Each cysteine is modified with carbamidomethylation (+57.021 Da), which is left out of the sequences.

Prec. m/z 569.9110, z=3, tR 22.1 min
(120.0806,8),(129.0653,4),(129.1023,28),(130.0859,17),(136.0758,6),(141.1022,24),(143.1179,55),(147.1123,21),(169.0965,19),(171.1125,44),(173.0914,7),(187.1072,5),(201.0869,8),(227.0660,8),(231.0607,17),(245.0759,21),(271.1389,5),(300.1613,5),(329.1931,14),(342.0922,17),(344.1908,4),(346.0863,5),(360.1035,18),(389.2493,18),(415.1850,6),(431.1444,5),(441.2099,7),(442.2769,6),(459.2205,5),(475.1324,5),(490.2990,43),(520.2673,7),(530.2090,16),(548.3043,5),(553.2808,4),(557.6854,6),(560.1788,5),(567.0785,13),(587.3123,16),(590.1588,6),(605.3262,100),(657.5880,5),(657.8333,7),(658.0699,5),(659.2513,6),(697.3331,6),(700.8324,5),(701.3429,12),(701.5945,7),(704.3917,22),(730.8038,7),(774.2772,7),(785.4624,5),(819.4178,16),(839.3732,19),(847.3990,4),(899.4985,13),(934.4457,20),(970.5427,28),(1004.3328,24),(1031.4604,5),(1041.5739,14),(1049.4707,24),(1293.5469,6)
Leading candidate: VAEDDEDDDVDTK(+114.04)K
Assignment confidence: confident
Close rivals: none found
Elemental formula: C67H106N18O34; Calculated mass: 1706.7119 Da; Error: -0.4 ppm; Bonds covered: 11 of 13; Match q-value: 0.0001
Peak labels:
(120.0806,8) [none],(129.0653,4) [none],(129.1023,28) [y1-H2O],(130.0859,17) [y1-NH3],(136.0758,6) [none],(141.1022,24) [none],(143.1179,55) [a2],(147.1123,21) [y1],(169.0965,19) [none],(171.1125,44) [b2],(173.0914,7) [internal AE-CO],(187.1072,5) [none],(201.0869,8) [internal AE],(227.0660,8) [internal ED-H2O],(231.0607,17) [internal DD],(245.0759,21) [internal ED],(271.1389,5) [none],(300.1613,5) [none],(329.1931,14) [none],(342.0922,17) [internal EDD-H2O],(344.1908,4) [y5-NH3(2+)],(346.0863,5) [internal DDD],(360.1035,18) [internal EDD],(389.2493,18) [y2],(415.1850,6) [b4],(431.1444,5) [none],(441.2099,7) [internal DTK(+114.04)-H2O],(442.2769,6) [none],(459.2205,5) [internal DTK(+114.04)],(475.1324,5) [internal DDED],(490.2990,43) [y3],(520.2673,7) [none],(530.2090,16) [b5],(548.3043,5) [none],(553.2808,4) [none],(557.6854,6) [none],(560.1788,5) [none],(567.0785,13) [none],(587.3123,16) [y4-H2O],(590.1588,6) [none],(605.3262,100) [y4],(657.5880,5) [none],(657.8333,7) [none],(658.0699,5) [none],(659.2513,6) [b6],(697.3331,6) [none],(700.8324,5) [none],(701.3429,12) [none],(701.5945,7) [none],(704.3917,22) [y5],(730.8038,7) [none],(774.2772,7) [b7],(785.4624,5) [none],(819.4178,16) [y6],(839.3732,19) [none],(847.3990,4) [none],(899.4985,13) [none],(934.4457,20) [y7],(970.5427,28) [none],(1004.3328,24) [b9],(1031.4604,5) [y8-H2O],(1041.5739,14) [none],(1049.4707,24) [y8],(1293.5469,6) [y10]

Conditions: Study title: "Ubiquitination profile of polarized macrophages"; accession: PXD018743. The biological source of the sample is Mus musculus. Conditions of this sample: material: macrophages; treatment: vehicle (PBS); extract: K-ε-GG ubiquitin remnant peptide enrichment. The proteins had been digested by trypsin. Fragmentation was carried out by HCD, with Q Exactive as the instrument.